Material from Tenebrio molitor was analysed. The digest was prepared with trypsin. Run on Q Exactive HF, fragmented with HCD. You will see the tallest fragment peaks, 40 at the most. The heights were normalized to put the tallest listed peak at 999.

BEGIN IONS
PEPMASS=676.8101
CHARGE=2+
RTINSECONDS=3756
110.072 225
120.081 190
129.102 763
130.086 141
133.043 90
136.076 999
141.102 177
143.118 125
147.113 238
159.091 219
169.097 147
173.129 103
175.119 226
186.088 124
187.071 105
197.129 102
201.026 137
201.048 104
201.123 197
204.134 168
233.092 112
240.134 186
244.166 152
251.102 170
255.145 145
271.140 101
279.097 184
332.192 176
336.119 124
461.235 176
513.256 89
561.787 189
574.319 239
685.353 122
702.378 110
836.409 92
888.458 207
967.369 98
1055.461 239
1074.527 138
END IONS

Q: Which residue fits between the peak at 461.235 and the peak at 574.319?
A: The spacing comes out at 113.084. That corresponds to leucine or isoleucine (L/I), residue mass 113.084.

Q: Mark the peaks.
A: 147.113 = y1 +K; 204.134 = y2 +G; 332.192 = y4 +GA; 461.235 = y5 +E; 574.319 = y6 +I; 702.378 = y7 +Q; 888.458 = y8 +W; 1074.527 = y10 +GE; 279.097 = b2 +YD; 336.119 = b3 +G; 129.102 = y1-H2O; 130.086 = y1-NH3; 685.353 = y7-NH3; 251.102 = a2; 186.088 = internal-GAG; 187.071 = internal-GE; 136.076 = Imm-Y; 159.091 = Imm-W

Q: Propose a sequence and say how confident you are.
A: YDGEWQIEGAGK
Match confidence: secure

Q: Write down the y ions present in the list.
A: y1, y2, y4, y5, y6, y7, y8 and y10.

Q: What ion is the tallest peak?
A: The m/z 136.076 peak is Imm-Y, meaning the immonium ion of tyrosine.